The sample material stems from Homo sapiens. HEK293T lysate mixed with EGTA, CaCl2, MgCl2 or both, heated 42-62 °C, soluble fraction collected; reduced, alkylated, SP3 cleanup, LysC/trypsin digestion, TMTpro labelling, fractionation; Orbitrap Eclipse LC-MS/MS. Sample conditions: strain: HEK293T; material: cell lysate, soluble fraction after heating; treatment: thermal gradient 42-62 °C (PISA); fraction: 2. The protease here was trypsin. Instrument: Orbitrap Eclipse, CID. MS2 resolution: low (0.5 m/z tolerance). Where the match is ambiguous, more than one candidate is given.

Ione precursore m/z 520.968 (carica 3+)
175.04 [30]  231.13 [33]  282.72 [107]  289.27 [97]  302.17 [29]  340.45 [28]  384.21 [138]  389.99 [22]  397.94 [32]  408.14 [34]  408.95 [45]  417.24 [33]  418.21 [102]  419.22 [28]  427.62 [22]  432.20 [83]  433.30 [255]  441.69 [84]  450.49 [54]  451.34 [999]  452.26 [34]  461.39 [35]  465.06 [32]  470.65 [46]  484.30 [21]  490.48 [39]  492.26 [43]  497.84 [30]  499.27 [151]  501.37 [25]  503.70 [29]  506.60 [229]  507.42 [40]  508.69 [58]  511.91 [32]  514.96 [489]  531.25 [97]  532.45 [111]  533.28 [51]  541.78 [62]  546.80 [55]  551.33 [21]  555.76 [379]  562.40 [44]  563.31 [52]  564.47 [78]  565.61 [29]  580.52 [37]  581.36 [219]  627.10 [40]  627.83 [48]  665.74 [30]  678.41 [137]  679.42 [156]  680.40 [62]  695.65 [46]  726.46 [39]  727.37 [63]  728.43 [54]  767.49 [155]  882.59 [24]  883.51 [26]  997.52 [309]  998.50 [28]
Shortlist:
1. (tmtpro)-LYWDDLK(tmtpro) (99%)
Monoisotopic mass: 1559.8845 Da
Cleavages seen: 6 of 6
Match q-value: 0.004
From protein: Transferrin receptor protein 1 (TFRC, P02786)
Observed mass: 1559.882 Da
Order not shown by the fragments: none
Assigned peaks:
451.34  y1
564.47  y2
282.72  y2^2+
679.42  y3
397.94  y4^2+
418.21  b1
581.36  b2
767.49  b3
384.21  b3^2+
882.59  b4
441.69  b4^2+
997.52  b5
499.27  b5^2+
555.76  b6^2+
433.30  y1-H2O
514.96  precursor-H2O^3+
419.22  b1 isotope
452.26  y1 isotope
565.61  y2 isotope
680.40  y3 isotope
998.50  b5 isotope